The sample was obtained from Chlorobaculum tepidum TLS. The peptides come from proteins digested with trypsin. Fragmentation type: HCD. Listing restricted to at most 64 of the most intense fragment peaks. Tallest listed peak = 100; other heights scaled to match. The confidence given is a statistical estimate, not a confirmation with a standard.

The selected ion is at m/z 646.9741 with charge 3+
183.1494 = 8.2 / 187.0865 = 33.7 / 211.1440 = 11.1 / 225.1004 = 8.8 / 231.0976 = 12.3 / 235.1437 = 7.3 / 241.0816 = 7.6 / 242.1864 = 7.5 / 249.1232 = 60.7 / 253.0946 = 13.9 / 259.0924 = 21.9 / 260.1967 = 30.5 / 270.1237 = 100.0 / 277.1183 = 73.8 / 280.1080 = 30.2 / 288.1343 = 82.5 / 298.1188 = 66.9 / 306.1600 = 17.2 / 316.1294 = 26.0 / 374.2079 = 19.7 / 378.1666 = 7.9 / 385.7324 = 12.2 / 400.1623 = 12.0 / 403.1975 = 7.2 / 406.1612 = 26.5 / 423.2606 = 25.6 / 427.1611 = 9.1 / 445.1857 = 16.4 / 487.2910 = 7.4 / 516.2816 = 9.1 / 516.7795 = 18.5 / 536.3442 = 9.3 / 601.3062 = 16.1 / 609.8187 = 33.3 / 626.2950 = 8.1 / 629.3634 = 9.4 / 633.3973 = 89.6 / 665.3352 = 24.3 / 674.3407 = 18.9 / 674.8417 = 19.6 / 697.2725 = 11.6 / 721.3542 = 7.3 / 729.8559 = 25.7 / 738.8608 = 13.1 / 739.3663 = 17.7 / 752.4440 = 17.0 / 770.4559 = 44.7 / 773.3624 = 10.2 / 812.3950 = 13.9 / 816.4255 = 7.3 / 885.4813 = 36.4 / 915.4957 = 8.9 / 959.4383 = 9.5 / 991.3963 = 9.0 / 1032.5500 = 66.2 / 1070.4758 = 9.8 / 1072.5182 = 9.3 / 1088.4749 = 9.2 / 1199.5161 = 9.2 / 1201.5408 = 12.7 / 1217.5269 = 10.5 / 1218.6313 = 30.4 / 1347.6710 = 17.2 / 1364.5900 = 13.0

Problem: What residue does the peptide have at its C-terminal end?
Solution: K, lysine.

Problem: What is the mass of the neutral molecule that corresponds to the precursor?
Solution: Mass (neutral) 1937.900 Da, computed as (m/z − 1.00728) × 3.

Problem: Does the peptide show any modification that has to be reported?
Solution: Negative.

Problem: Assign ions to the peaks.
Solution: 633.3973: y5, 288.1343: a2, 277.1183: FE internal, 298.1188: b2-H2O, 1032.5500: y8, 249.1232: FE-CO internal, 770.4559: y6, 885.4813: y7, 609.8187: y9^2, 260.1967: y2, 1218.6313: y9, 406.1612: FEE internal, 316.1294: b2, 729.8559: y11-H2O^2, 423.2606: y3, 665.3352: y10-H2O^2, 259.0924: EE internal, 374.2079: PLY internal, 674.8417: y10^2 isotope, 674.3407: y10^2, 516.7795: y8^2, 739.3663: y11^2 isotope, 1347.6710: y10, 445.1857: b3-H2O, 601.3062: y9-NH3^2, 253.0946: DH internal, 812.3950: y12^2, 738.8608: y11^2, 231.0976: EE-CO internal, 385.7324: y6^2, 400.1623: FDH internal, 211.1440: PL internal, 536.3442: y4, 225.1004: DH-CO internal, 183.1494: PL-CO internal, 241.0816: EE-H2O internal, 242.1864: y2-H2O, 487.2910: PLYL internal

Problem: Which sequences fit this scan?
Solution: EWFEEWFDHPLYLK - 99%

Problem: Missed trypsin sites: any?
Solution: No missed cleavages.